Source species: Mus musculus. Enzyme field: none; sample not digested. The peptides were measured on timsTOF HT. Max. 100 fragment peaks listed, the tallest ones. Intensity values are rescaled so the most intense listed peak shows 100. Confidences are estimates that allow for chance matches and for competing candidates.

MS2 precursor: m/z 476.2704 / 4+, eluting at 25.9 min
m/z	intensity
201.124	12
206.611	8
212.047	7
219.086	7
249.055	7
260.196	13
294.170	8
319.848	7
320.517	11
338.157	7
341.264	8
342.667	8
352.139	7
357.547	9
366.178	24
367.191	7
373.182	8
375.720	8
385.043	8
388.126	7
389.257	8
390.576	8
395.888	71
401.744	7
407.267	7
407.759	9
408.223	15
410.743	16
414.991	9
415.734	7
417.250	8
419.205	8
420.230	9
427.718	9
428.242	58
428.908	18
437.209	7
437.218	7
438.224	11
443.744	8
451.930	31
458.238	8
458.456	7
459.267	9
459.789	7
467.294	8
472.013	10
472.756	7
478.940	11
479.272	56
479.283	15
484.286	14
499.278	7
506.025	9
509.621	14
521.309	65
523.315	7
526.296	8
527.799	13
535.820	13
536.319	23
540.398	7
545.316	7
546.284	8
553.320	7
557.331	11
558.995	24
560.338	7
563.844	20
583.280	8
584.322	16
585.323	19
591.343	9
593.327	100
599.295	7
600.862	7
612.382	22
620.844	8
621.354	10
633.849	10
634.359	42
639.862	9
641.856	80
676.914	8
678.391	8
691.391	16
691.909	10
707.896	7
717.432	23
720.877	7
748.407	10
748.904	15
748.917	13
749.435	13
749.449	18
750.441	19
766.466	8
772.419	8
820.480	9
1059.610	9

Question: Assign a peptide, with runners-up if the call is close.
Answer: DLHAHKLRVDPVNFKL
Match confidence: 90%

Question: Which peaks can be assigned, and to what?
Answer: 593.327 b10++, 641.856 b11++, 395.888 b10+++, 521.309 y4, 428.242 b11+++, 366.178 b3, 717.432 y6, 584.322 b10-H2O++, 691.391 b12++, 748.904 b13++ iso1, 484.286 internal LRVD, 535.820 b9++, 260.196 y2, 201.124 a2, 472.013 prec-NH3++++, 748.407 b13++, 357.547 b9+++, 389.257 y3-H2O, 458.238 internal PVNF, 419.205 b4-H2O, 407.267 y3, 600.862 y10++, 499.278 b13+++, 437.218 b4

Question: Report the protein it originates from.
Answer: Hemoglobin subunit alpha (Hba, P01942), residues 86 to 101 (not unique: other genes encoding it, 7).

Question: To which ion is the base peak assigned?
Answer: That's b10++ at m/z 593.327, in other words the first 10 residues (DLHAHKLRVD), charge 2+.

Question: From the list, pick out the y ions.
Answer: y2, y3, y4, y6 and y10.

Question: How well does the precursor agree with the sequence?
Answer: Taking 476.2732 as the calculated m/z, the error equals -5.8 ppm.